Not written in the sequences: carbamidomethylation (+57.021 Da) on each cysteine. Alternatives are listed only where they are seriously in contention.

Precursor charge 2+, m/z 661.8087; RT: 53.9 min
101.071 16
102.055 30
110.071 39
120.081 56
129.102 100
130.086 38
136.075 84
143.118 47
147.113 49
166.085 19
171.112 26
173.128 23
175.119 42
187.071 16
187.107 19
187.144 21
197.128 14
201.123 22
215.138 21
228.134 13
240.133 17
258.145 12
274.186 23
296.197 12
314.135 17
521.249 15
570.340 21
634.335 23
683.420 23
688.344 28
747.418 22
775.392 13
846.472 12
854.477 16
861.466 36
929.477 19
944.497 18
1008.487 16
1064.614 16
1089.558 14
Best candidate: [Formyl]-VGELKDDDFEK
Certainty: very low, 30%
Also possible: something unlisted (medium, 70%)
Fragment matches: y1-H2O 129.102 | Imm-F 120.081 | y1 147.113 | y1-NH3 130.086 | Imm-E 102.055 | b3 314.135 | y2-H2O 258.145

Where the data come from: The material is from Homo sapiens. Sample conditions: strain: VCaP; material: prostate cancer cell line. The proteins had been digested by trypsin. Instrument = Q Exactive Plus; fragmentation = HCD.